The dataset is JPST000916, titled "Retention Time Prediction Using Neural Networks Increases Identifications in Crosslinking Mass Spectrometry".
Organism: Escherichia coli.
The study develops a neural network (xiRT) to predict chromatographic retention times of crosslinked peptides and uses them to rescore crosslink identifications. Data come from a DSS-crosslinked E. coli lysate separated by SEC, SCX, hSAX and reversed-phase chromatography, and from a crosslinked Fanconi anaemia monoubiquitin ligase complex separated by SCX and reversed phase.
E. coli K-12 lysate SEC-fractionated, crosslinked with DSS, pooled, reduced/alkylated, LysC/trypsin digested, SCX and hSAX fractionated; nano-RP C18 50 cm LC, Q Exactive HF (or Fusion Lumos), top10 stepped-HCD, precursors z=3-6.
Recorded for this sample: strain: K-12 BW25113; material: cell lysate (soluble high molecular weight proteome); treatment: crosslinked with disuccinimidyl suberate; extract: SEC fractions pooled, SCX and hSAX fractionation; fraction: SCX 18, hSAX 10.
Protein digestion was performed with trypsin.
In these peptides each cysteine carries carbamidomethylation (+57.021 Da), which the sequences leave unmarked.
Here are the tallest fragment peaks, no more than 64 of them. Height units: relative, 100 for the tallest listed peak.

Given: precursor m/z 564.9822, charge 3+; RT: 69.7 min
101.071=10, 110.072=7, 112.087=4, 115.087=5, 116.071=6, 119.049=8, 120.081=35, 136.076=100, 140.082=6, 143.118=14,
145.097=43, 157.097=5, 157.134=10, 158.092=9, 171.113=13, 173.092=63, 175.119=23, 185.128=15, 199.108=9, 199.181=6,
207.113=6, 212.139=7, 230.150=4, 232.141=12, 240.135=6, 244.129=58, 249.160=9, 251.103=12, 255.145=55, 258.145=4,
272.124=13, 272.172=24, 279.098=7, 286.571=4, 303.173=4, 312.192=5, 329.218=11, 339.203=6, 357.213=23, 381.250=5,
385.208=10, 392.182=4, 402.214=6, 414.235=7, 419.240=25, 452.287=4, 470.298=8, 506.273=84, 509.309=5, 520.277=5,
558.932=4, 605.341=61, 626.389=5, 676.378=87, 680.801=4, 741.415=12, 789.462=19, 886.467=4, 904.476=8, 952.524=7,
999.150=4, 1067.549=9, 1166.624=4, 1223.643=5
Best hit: TAALIGVDYLAVSFPR, 0.99
Mods: none; Monoisotopic mass: 1691.9247 Da; Error: +0.1 ppm; Matched intensity: 87%; Cleavages seen: 14 of 15; Neutral mass: 1691.925 Da; Stretches of unproven order: T1-A2
Peak annotations: 175.119: y1, 272.172: y2, 419.240: y3, 506.273: y4, 605.341: y5, 303.173: y5++, 676.378: y6, 789.462: y7, 952.524: y8, 1067.549: y9, 1166.624: y10, 1223.643: y11, 173.092: b2, 244.129: b3, 357.213: b4, 470.298: b5, 626.389: b7, 741.415: b8, 904.476: b9, 158.092: y1-NH3, 255.145: y2-NH3, 402.214: y3-NH3, 339.203: b4-H2O, 452.287: b5-H2O, 509.309: b6-H2O, 886.467: b9-H2O, 145.097: a2, 329.218: a4, 143.118: IG-CO internal, 157.097: GV internal, 157.134: AL-CO internal, 171.113: IG internal, 185.128: AL internal, 240.135: AVS-H2O internal, 251.103: DY-CO internal, 258.145: AVS internal, 272.124: GVD internal, 279.098: DY internal, 385.208: IGVD internal, 392.182: DYL internal, 112.087: imm R-NH3, 120.081: imm F, 136.076: imm Y